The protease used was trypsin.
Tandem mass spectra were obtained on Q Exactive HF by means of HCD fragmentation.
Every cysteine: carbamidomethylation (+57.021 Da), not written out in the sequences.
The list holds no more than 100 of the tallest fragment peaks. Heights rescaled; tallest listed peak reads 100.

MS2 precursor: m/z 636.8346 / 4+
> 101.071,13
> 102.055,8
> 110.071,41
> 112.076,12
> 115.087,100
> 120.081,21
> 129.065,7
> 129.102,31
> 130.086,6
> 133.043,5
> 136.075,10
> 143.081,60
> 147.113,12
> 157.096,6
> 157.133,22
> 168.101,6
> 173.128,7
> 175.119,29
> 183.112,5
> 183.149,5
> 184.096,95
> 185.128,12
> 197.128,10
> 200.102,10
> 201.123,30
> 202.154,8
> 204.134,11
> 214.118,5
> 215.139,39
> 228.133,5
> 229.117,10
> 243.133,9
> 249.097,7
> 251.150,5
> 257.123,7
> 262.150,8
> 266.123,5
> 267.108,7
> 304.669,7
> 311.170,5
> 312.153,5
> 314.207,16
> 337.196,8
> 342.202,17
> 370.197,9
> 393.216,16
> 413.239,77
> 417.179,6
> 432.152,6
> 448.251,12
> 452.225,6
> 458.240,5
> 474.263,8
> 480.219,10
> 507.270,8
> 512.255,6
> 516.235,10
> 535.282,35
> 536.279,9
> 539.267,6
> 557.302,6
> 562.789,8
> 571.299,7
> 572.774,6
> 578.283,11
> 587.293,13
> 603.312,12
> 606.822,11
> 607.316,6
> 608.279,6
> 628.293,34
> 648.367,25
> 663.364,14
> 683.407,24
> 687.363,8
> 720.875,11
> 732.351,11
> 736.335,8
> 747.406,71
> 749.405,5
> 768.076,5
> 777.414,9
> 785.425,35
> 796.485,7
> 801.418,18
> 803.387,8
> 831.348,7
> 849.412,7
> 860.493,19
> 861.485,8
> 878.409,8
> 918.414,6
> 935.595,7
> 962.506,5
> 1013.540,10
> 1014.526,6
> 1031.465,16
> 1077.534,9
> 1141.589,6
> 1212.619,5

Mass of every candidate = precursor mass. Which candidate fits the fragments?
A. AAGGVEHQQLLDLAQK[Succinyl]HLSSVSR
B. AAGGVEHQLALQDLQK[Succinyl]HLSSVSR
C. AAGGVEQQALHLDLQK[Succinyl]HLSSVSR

A: AAGGVEHQQLLDLAQK[Succinyl]HLSSVSR.

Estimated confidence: 0.90
Peak labels:
- immonium Q, 101.071
- immonium E, 102.055
- immonium H, 110.071
- a2, 115.087
- b2, 143.081
- y1, 175.119
- b3, 200.102
- internal-GGV, 214.118
- b4, 257.123
- y2, 262.150
- internal-LLD, 342.202
- y7++, 393.216
- internal-LDLA, 413.239
- y4, 448.251
- y8++, 507.270
- y5, 535.282
- y9-NH3++, 562.789
- y9++, 571.299
- b16+++, 587.293
- y10++, 606.822
- internal-QK[Succinyl]HL, 607.316
- y6, 648.367
- y11++, 663.364
- y17+++, 687.363
- y12++, 720.875
- b8-H2O, 732.351
- y13++, 777.414
- y7, 785.425
- y21+++, 801.418
- b9, 878.409
- y8, 1013.540
- y9, 1141.589
- y10, 1212.619